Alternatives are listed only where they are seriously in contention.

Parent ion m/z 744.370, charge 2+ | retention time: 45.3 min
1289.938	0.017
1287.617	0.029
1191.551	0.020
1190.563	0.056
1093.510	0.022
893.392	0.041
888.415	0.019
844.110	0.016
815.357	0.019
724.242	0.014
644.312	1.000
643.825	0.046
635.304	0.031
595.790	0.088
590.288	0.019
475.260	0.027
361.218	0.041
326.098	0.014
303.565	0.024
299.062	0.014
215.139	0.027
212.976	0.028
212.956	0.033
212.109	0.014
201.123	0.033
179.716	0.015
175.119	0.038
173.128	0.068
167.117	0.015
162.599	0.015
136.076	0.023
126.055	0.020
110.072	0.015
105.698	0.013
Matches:
1. SIPPSLTSN[Deamidated]DNSVR: 95%
Molecular formula: C61H102N18O25
Monoisotopic mass: 1486.7264 Da
Explained intensity: 79%
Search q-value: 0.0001
From protein: Cubilin (CUBN, F1MKV7)
Residues: 1004-1017
Organism: Bos taurus
Matched peaks: 173.128 is a2, 175.119 is y1, 201.123 is b2, 215.139 is internal-LT, 361.218 is y3, 475.260 is y4, 590.288 is y5, 595.790 is y11++, 635.304 is y12-H2O++, 644.312 is y12++, 893.392 is y8, 1093.510 is y10, 1190.563 is y11, 1287.617 is y12

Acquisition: Sample from Bos taurus. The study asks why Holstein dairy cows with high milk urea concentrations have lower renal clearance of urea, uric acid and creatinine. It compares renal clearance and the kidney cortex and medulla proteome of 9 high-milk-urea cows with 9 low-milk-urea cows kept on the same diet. Sample details: strain: German Holstein; material: kidney cortex and medulla; medium: total mixed ration, 15% crude protein. Protease for the digest: trypsin. Instrument used: Q Exactive HF.